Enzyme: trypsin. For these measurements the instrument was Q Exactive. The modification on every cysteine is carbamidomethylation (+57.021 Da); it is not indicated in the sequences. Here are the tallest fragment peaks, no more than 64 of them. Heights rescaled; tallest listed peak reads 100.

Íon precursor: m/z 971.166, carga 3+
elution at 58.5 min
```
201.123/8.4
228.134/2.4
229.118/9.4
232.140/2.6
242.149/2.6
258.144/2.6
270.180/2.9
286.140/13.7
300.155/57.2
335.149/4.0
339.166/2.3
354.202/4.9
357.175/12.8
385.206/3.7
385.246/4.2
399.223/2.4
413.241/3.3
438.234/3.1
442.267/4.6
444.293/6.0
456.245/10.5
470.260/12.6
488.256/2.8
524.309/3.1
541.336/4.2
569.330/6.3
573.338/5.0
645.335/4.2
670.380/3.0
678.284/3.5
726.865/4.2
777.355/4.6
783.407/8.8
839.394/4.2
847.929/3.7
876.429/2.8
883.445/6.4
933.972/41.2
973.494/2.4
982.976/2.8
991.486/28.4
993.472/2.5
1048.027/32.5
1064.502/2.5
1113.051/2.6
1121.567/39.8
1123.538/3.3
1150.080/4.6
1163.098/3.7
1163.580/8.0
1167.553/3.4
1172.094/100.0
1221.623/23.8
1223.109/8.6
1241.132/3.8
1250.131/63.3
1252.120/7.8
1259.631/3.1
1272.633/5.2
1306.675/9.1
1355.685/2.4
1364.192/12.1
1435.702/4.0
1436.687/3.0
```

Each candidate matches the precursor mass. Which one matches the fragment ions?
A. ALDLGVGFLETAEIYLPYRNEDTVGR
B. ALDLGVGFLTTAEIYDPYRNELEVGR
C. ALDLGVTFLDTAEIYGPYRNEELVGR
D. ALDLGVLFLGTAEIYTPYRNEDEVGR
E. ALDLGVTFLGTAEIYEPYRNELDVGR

Candidate C. Matched b and y ions per candidate: 10 for A, 11 for B, 22 for C, 10 for D and 14 for E.

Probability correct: 0.99
Ion assignments: 1172.094 -> y20^2; 1250.131 -> y22^2; 300.155 -> b3; 933.972 -> y16^2; 1121.567 -> y19^2; 1048.027 -> y18^2; 991.486 -> y17^2; 1221.623 -> y21^2; 286.140 -> internal DLG; 470.260 -> b5; 1364.192 -> y24^2; 229.118 -> internal LD; 1306.675 -> y23^2; 783.407 -> y13^2; 201.123 -> internal VT; 1163.580 -> y20-NH3^2; 883.445 -> y15^2; 569.330 -> b6; 444.293 -> y4; 1272.633 -> y11-NH3; 573.338 -> y5; 442.267 -> a5; 385.246 -> a4; 645.335 -> y11^2; 541.336 -> a6; 726.865 -> y12^2; 1435.702 -> y12-NH3; 1241.132 -> y22-H2O^2; 847.929 -> y14^2; 385.206 -> internal DLGV; 413.241 -> b4; 670.380 -> b7; 270.180 -> internal LGV; 982.976 -> y17-NH3^2; 1113.051 -> y19-NH3^2; 258.144 -> internal GVT; 232.140 -> y2; 399.223 -> internal LDLG; 1355.685 -> y24-NH3^2